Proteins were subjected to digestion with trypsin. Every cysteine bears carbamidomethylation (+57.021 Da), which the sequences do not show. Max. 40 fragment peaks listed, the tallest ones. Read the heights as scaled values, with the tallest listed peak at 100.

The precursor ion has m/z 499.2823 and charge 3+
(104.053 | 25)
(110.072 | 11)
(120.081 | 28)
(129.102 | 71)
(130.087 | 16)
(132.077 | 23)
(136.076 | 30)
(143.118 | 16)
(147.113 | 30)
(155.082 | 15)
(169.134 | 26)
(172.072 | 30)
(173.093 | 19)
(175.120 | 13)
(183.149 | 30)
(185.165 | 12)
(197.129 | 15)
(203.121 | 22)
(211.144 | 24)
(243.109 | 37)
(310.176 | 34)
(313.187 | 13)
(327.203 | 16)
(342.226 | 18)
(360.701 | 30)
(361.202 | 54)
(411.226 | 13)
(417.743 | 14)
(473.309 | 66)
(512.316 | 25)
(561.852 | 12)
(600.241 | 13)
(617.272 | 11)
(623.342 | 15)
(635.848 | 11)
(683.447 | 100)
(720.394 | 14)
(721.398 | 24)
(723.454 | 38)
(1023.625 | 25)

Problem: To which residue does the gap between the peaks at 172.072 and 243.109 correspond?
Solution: The two peaks differ by 71.037; this matches alanine (A), residue mass 71.037.

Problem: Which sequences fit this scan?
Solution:
* NGAMVSGPVPLPTKK [0.99]

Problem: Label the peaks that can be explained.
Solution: 104.053 (M immonium), 129.102 (y1-H2O), 130.087 (y1-NH3), 147.113 (y1), 172.072 (b2), 243.109 (b3), 327.203 (PTK internal), 342.226 (y6++), 473.309 (y4), 512.316 (y10++), 561.852 (y11++), 600.241 (b7-NH3), 617.272 (b7), 683.447 (y6), 1023.625 (y10)

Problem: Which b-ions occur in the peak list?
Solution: b2, b3 and b7.

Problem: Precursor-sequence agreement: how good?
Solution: Since the calculated m/z is 499.2816, the error works out to +1.5 ppm.

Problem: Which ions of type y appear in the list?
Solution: y1, y4, y6, y10 and y11.

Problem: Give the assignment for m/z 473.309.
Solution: The peak at m/z 473.309 comes from y4, that is, the last 4 residues (PTKK), charge 1+.